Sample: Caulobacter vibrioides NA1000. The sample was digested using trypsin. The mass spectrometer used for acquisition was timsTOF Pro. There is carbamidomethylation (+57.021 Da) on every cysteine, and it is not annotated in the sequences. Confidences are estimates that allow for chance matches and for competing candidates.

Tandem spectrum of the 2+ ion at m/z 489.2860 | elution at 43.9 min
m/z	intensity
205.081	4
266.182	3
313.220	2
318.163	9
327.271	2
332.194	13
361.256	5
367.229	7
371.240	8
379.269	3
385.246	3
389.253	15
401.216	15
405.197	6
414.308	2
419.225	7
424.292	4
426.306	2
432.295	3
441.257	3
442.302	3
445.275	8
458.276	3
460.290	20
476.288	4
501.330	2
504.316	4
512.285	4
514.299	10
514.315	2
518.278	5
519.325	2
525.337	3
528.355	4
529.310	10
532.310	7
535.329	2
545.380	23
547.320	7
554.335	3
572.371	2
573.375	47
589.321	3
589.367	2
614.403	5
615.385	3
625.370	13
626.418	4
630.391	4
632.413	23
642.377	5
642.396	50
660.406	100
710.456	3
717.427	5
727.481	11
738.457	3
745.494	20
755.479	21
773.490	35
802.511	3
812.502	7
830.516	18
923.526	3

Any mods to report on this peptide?
No, none.

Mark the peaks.
y(2) +GE 205.081; y(3) +I 318.163; y(4) +S 405.197; y(5) +L 518.278; y(6) +A 589.321; b(3) +KLF 389.253; b(4) +A 460.290; b(5) +L 573.375; b(6) +S 660.406; b(7) +I 773.490; b(8) +G 830.516; b(3)-H2O 371.240; b(6)-H2O 642.396; b(7)-H2O 755.479; b(8)-H2O 812.502; a(3) 361.256; a(4) 432.295; a(5) 545.380; a(6) 632.413; a(7) 745.494; a(8) 802.511; internal LFA 332.194; internal ALSI 385.246; internal FALS 419.225

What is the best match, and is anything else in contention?
KLFALSIGE (99%)